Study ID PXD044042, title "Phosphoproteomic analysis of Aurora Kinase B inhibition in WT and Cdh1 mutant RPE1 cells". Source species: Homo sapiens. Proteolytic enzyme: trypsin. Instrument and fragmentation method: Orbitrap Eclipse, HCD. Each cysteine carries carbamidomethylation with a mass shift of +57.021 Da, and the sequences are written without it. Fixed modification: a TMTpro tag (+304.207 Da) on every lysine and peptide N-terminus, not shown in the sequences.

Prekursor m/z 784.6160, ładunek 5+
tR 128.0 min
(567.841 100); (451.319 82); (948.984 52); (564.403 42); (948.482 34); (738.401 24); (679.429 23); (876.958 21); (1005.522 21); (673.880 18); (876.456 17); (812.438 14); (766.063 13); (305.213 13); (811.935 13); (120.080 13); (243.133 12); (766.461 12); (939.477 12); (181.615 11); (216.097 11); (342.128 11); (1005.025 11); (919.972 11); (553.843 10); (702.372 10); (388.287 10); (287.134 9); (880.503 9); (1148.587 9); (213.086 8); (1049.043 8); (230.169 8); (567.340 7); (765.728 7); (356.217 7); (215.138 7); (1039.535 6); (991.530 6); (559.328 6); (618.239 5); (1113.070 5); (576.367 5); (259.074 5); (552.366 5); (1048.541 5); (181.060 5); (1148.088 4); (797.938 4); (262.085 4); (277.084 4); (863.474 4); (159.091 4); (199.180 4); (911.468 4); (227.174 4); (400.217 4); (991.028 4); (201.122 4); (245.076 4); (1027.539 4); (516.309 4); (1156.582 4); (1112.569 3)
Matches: {"PNGEKPDEFESGISQALLELEM[Oxidation]NSDLK": "firm, 99%"}
Modifications: oxidation on M22 | Molecular formula: C152[13C]21H279N35[15N]6O58S | Monoisotopic mass: 3918.0390 Da | Precursor error: +1.2 ppm | Explained intensity: 87% | Cleavages seen: 20 of 26 | Species: Homo sapiens | Neutral mass: 3918.044 Da | Order not shown by the fragments: P1-N2, G3-E4, P6-D7, L17-L20
Ions assigned:
mz,ion
567.841,b5^2
451.319,y1
948.984,b12^2 iso1
564.403,y2
948.482,b12^2
738.401,b8^2
679.429,y3
876.958,b10^2 iso1
1005.522,b13^2 iso1
673.880,b7^2
876.456,b10^2
812.438,b9^2 iso1
305.213,intact tag
811.935,b9^2
120.080,imm. F
243.133,internal-LE
766.461,y4
939.477,b12-H2O^2
216.097,internal-SQ
342.128,internal-PDE
1005.025,b13^2
919.972,b11^2
702.372,b4
287.134,internal-SQA
880.503,y5
1148.587,b16^2 iso1
213.086,internal-PD
1049.043,b14^2 iso1
356.217,internal-LLE
215.138,internal-LE-CO
1039.535,b14-H2O^2
559.328,b5-NH3^2
618.239,internal-PDEFE
1113.070,b15^2 iso1
259.074,internal-EM[Oxidation]-H2O
1048.541,b14^2
1148.088,b16^2
262.085,internal-M[Oxidation]N
277.084,internal-EM[Oxidation]
863.474,y5-NH3
199.180,internal-LL-CO
227.174,internal-LL
400.217,internal-ISQA
201.122,internal-IS
245.076,internal-DE
1027.539,y6
516.309,b2
1156.582,y7
1112.569,b15^2